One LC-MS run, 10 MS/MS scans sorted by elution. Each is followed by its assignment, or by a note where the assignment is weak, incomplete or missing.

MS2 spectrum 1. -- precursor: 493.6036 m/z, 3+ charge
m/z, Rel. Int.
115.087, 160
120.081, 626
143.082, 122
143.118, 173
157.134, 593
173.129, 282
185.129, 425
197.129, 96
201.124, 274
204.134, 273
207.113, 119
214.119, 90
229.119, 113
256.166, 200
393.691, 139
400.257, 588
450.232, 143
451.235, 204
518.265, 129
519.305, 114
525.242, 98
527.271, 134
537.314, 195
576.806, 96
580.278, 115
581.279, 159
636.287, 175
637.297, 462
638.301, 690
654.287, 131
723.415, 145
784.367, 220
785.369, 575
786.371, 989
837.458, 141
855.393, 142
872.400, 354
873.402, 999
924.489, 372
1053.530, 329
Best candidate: LAAAVESNSVHPVGK (prob. 99%)
Chemical formula: C64H107N19O21
Theoretical neutral mass: 1477.7889 Da
Cleavages seen: 10 of 14
Precursor neutral mass: 1477.789 Da
Residues the ladder does not order: L1-A2, S9-V10, P12-V13, G14-K15
Matched peaks: 157.134 [a2], 185.129 [b2], 204.134 [y2], 214.119 [internal-AAA], 256.166 [b3], 400.257 [y4], 518.265 [y10-H2O²⁺], 527.271 [y10²⁺], 537.314 [y5], 576.806 [y11²⁺], 723.415 [y7], 837.458 [y8], 924.489 [y9], 1053.530 [y10]

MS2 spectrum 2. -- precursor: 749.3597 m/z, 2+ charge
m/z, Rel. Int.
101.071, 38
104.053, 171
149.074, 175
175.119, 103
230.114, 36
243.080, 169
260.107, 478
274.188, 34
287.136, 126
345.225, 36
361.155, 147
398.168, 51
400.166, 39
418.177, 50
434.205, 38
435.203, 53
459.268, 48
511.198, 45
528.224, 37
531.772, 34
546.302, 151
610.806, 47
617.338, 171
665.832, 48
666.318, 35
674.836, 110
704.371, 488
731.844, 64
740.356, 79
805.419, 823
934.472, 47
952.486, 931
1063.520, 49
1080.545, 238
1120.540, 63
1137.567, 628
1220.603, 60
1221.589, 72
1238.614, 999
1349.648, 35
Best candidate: MQTGQFTSASNAVR (prob. 99%)
Chemical formula: C61H100N20O22S
Theoretical neutral mass: 1496.7042 Da
Cleavages seen: 12 of 13
Precursor neutral mass: 1496.705 Da
Residues the ladder does not order: M1-Q2
Matched peaks: 101.071 [imm. Q], 104.053 [imm. M], 175.119 [y1], 230.114 [internal-QT], 243.080 [b2-NH3], 260.107 [b2], 274.188 [y2], 287.136 [internal-QTG], 345.225 [y3], 361.155 [b3], 400.166 [b4-H2O], 418.177 [b4], 434.205 [internal-TGQF], 459.268 [y4], 528.224 [b5-H2O], 531.772 [y10-H2O²⁺], 546.302 [y5], 610.806 [y12-H2O²⁺], 617.338 [y6], 674.836 [y13-H2O²⁺], 704.371 [y7], 740.356 [precursor-H2O²⁺], 805.419 [y8], 934.472 [y9-H2O], 952.486 [y9], 1063.520 [y10-NH3], 1080.545 [y10], 1120.540 [y11-NH3], 1137.567 [y11], 1220.603 [y12-H2O], 1221.589 [y12-NH3], 1238.614 [y12], 1349.648 [y13-NH3]

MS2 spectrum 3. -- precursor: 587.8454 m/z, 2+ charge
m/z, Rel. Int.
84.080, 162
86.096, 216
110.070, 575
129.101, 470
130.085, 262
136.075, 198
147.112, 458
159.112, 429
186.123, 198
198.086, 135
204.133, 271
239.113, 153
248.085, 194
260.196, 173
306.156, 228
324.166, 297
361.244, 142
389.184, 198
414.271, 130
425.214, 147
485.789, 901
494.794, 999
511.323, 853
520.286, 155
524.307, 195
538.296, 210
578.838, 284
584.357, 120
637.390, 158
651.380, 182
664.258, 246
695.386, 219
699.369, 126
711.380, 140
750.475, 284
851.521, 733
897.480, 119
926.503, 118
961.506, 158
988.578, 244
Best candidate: SVHTLIYTLK (prob. 99%)
Chemical formula: C55H91N13O15
Theoretical neutral mass: 1173.6758 Da
Cleavages seen: 8 of 9
Precursor neutral mass: 1173.676 Da
Residues the ladder does not order: S1-V2
Matched peaks: 84.080 [imm. K-NH3], 86.096 [imm. L/I], 110.070 [imm. H], 129.101 [y1-H2O], 130.085 [y1-NH3], 136.075 [imm. Y], 147.112 [y1], 159.112 [a2], 239.113 [internal-HT], 260.196 [y2], 306.156 [b3-H2O], 324.166 [b3], 361.244 [y3], 425.214 [b4], 485.789 [y8-H2O²⁺], 494.794 [y8²⁺], 520.286 [b5-H2O], 524.307 [y4], 538.296 [b5], 578.838 [precursor-H2O²⁺], 637.390 [y5], 651.380 [b6], 750.475 [y6], 851.521 [y7], 897.480 [b8-H2O], 988.578 [y8]

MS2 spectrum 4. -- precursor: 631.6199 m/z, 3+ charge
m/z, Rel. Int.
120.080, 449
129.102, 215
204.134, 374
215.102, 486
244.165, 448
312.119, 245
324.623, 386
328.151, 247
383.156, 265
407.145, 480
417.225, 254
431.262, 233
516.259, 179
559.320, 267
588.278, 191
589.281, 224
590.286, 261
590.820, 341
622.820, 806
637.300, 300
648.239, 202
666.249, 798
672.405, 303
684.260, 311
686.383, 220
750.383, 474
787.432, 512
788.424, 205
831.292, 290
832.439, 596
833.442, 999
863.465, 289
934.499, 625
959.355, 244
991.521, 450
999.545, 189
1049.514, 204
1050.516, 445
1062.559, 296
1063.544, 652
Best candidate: HGENGSTM[+15.9949]AGFDIQDIGK (prob. 60%); or something else (prob. 40%)
Precursor neutral mass: 1891.838 Da
Matched peaks: 120.080 [imm. F], 129.102 [y1-H2O], 204.134 [y2], 407.145 [b8-NH3²⁺], 666.249 [b7-NH3], 788.424 [y7], 1063.544 [y10]

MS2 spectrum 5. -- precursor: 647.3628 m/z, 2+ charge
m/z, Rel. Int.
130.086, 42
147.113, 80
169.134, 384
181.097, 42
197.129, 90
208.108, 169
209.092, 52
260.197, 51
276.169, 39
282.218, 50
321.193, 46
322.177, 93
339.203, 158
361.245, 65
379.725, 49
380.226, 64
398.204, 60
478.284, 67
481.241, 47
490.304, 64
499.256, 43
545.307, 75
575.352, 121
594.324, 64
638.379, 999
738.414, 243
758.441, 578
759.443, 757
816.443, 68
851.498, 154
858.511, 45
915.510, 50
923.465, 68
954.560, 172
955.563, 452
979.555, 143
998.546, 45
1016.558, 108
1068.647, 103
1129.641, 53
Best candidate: VSQQLYSVLTR (prob. 90%)
Chemical formula: C57H96N16O18
Theoretical neutral mass: 1292.7089 Da
Cleavages seen: 5 of 10
Precursor neutral mass: 1292.711 Da
Residues the ladder does not order: V1-Q3, S7-L9, T10-R11
Matched peaks: 276.169 [y2], 545.307 [y9-H2O²⁺], 575.352 [y5], 738.414 [y6], 851.498 [y7], 979.555 [y8]
Probable co-eluting peptide: QPIPVPSNVTIK [z=2] - 147.113 [y1], 260.197 [y2], 339.203 [b3], 361.245 [y3], 758.441 [y7], 954.560 [y9]

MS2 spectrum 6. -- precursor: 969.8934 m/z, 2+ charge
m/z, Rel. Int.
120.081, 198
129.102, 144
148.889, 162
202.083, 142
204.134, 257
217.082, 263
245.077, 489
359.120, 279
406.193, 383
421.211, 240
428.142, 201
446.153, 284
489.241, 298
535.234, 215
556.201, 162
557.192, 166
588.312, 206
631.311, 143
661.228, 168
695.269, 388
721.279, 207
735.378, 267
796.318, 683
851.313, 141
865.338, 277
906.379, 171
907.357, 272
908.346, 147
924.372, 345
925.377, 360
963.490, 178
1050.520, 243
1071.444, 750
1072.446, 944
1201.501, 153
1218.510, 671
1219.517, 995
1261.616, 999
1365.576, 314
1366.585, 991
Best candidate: DENSQFFFQTC[+57.0215]ESDGK (prob. 99%)
Chemical formula: C82H115N21O32S
Theoretical neutral mass: 1937.7738 Da
Cleavages seen: 12 of 15
Precursor neutral mass: 1937.772 Da
Residues the ladder does not order: D1-E2, S13-D14, G15-K16
Matched peaks: 120.081 [imm. F], 129.102 [y1-H2O], 202.083 [internal-NS], 204.134 [y2], 217.082 [a2], 245.077 [b2], 359.120 [b3], 406.193 [y4], 428.142 [b4-H2O], 446.153 [b4], 535.234 [y5], 556.201 [b5-H2O], 695.269 [y6], 721.279 [b6], 796.318 [y7], 851.313 [b7-NH3], 907.357 [y8-NH3], 924.372 [y8], 925.377 [y8 iso1], 1071.444 [y9], 1072.446 [y9 iso1], 1218.510 [y10], 1219.517 [y10 iso1], 1365.576 [y11]

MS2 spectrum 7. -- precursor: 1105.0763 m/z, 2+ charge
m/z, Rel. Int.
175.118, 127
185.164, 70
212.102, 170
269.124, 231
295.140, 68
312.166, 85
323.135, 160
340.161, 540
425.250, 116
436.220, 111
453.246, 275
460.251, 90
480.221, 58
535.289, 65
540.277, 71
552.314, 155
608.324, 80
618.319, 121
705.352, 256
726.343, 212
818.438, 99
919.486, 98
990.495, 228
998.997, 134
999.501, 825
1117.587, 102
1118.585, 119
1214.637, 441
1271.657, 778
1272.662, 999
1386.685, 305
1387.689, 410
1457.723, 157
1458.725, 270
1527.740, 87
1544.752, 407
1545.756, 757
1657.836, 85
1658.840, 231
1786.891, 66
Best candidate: VLPNGAISADGPPTTLSGTGIDR (prob. 99%)
Chemical formula: C94H157N27O34
Theoretical neutral mass: 2208.1386 Da
Cleavages seen: 14 of 22
Precursor neutral mass: 2208.138 Da
Residues the ladder does not order: V1-L2, P3-A6, P13-T14, G18-T19, G20-D22
Matched peaks: 175.118 [y1], 185.164 [a2], 212.102 [internal-PN], 269.124 [internal-PNG], 340.161 [internal-PNGA], 453.246 [internal-PNGAI], 460.251 [y4], 535.289 [b6-NH3], 540.277 [internal-PNGAIS], 552.314 [b6], 618.319 [y6], 705.352 [y7], 818.438 [y8], 919.486 [y9], 990.495 [y21-NH3²⁺], 998.997 [y21²⁺], 1117.587 [y11], 1118.585 [y11 iso1], 1214.637 [y12], 1271.657 [y13], 1272.662 [b14-H2O], 1386.685 [y14], 1387.689 [y14 iso1], 1457.723 [y15], 1458.725 [y15 iso1], 1527.740 [y16-NH3], 1544.752 [y16], 1545.756 [y16 iso1], 1657.836 [y17]

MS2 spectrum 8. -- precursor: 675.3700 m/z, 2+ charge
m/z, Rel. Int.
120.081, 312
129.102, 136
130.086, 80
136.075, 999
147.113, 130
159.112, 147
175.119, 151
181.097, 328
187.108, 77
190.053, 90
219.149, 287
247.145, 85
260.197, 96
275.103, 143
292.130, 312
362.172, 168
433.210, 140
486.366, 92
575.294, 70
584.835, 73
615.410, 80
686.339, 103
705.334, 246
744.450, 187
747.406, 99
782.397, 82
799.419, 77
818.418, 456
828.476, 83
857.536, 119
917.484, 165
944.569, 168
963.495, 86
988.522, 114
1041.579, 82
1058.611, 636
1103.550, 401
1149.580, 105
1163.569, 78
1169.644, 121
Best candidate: YQNSLEELLIK (prob. 99%)
Chemical formula: C61H100N14O20
Theoretical neutral mass: 1348.7238 Da
Cleavages seen: 8 of 10
Precursor neutral mass: 1348.725 Da
Residues the ladder does not order: Y1-Q2
Matched peaks: 129.102 [y1-H2O], 130.086 [y1-NH3], 136.075 [imm. Y], 147.113 [y1], 260.197 [y2], 275.103 [b2-NH3], 292.130 [b2], 486.366 [y4], 584.835 [y10-H2O²⁺], 615.410 [y5], 744.450 [y6], 857.536 [y7], 944.569 [y8], 1041.579 [y9-NH3], 1058.611 [y9], 1169.644 [y10-NH3]

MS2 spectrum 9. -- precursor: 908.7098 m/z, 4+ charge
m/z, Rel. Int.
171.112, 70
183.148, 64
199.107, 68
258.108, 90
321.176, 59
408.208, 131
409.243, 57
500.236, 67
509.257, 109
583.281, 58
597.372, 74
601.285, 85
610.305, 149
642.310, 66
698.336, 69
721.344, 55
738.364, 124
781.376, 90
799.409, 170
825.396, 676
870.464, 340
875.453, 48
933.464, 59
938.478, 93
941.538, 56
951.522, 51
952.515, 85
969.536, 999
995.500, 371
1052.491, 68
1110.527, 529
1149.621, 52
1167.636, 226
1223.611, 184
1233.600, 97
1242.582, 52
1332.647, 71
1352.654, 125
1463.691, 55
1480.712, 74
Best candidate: KQINISDAVPTPISSDTPSSIQEIDGISQTTSSSK (prob. 90%)
Chemical formula: C152H255N41O61
Theoretical neutral mass: 3630.8112 Da
Cleavages seen: 16 of 34
Precursor neutral mass: 3630.810 Da
Residues the ladder does not order: K1-I5, S6-A8, P10-T11, P12-I21, S33-K35
Matched peaks: 171.112 [internal-AV], 199.107 [internal-PT], 258.108 [internal-QE], 321.176 [y3], 408.208 [y4], 409.243 [internal-PTPI], 500.236 [internal-PISSD], 509.257 [y5], 597.372 [b5], 601.285 [internal-PISSDT], 610.305 [y6], 642.310 [internal-PSSIQE], 738.364 [y7], 825.396 [y8], 870.464 [b8], 875.453 [b17-H2O²⁺], 938.478 [y9], 941.538 [a9], 951.522 [b9-H2O], 952.515 [b9-NH3], 969.536 [b9], 995.500 [y10], 1110.527 [y11], 1149.621 [b11-H2O], 1167.636 [b11], 1223.611 [y12], 1352.654 [y13], 1463.691 [y14-NH3], 1480.712 [y14]

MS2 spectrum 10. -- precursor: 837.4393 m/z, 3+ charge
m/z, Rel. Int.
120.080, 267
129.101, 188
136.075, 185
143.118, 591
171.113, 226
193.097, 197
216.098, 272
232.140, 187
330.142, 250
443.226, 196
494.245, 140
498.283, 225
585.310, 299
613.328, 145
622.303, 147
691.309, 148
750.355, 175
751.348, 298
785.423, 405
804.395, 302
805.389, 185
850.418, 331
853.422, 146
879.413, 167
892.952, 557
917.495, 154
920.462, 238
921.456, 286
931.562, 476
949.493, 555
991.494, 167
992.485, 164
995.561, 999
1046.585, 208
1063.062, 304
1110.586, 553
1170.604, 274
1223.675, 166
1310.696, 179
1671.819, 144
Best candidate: AVSQNLLLSNC[+57.0215]SIDPISIYM[+15.9949]KK (prob. 99%)
Chemical formula: C109H184N28O35S2
Theoretical neutral mass: 2509.2920 Da
Cleavages seen: 11 of 21
Precursor neutral mass: 2509.296 Da
Residues the ladder does not order: A1-V2, S3-Q4, N5-L6, S9-C11, P15-I16, S17-I18, Y19-K22
Matched peaks: 129.101 [y1-H2O], 136.075 [imm. Y], 143.118 [a2], 171.113 [b2], 216.098 [internal-SQ], 330.142 [internal-SQN], 443.226 [internal-SQNL], 498.283 [y8²⁺], 585.310 [y4], 613.328 [b6], 785.423 [y6], 892.952 [y15²⁺], 917.495 [y16-CH4SO²⁺], 931.562 [y8-CH4SO], 949.493 [y16²⁺], 995.561 [y8], 1046.585 [y9-CH4SO], 1063.062 [y18²⁺], 1110.586 [y9], 1170.604 [y20²⁺], 1223.675 [y10], 1310.696 [y11], 1671.819 [y14]

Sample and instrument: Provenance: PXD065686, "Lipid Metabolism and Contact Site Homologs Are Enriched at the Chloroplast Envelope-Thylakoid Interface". The sample originates from Lathyrus oleraceus. The study asks how lipids move from the chloroplast envelope to the thylakoid membrane, testing for direct membrane contacts. Pea chloroplast membranes were split into inner envelope and thylakoid fractions and then separated on continuous sucrose gradients. Serial gradient fractions were profiled by proteomics to find proteins enriched in an intermediate-density membrane population. Sample conditions: material: chloroplast membrane fraction; extract: sucrose gradient membrane fraction, in-gel tryptic digest. Peptides were generated by digestion with trypsin. Spectrometer: Orbitrap Eclipse.